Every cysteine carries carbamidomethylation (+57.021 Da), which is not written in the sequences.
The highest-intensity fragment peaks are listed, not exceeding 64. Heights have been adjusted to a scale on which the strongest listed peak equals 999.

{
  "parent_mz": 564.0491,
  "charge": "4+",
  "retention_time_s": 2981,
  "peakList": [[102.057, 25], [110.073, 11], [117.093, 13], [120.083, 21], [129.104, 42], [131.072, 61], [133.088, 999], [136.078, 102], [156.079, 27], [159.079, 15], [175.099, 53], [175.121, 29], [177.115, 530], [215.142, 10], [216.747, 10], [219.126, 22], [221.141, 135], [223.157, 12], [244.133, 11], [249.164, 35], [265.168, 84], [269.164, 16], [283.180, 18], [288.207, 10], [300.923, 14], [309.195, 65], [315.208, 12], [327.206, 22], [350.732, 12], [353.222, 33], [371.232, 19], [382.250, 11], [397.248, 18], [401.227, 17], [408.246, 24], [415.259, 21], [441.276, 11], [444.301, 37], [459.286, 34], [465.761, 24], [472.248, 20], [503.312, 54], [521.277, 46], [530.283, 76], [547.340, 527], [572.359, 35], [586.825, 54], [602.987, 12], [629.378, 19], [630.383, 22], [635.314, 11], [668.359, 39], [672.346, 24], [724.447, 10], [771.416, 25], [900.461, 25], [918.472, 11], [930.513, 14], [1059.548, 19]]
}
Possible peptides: {"EGFIKDVEYIEDDKQGVIR": 0.99}
Monoisotopic mass: 2252.1325 Da
Precursor mass error: +15.4 ppm
Taxon: Carnobacterium divergens
Order not fixed by the main ion series: E1-I4, K5-E8, G16-V17
Ions assigned: 102.057 (a1), 120.083 (Imm-F), 136.078 (Imm-Y), 159.079 (a2), 175.121 (y1), 288.207 (y2), 350.732 (y6^2), 408.246 (y7^2), 444.301 (y4), 465.761 (y8^2), 521.277 (y9-H2O^2), 530.283 (y9^2), 572.359 (y5), 586.825 (y10^2), 602.987 (y15^3), 668.359 (y11^2), 672.346 (b6-H2O), 771.416 (b7-H2O), 900.461 (b8-H2O), 918.472 (b8), 930.513 (y8), 1059.548 (y9)

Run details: Sample conditions: material: bacterial cells; medium: meat simulation medium; time: exponential growth phase. Digestion protease: trypsin. Instrument: Q Exactive HF-X; fragmentation: HCD.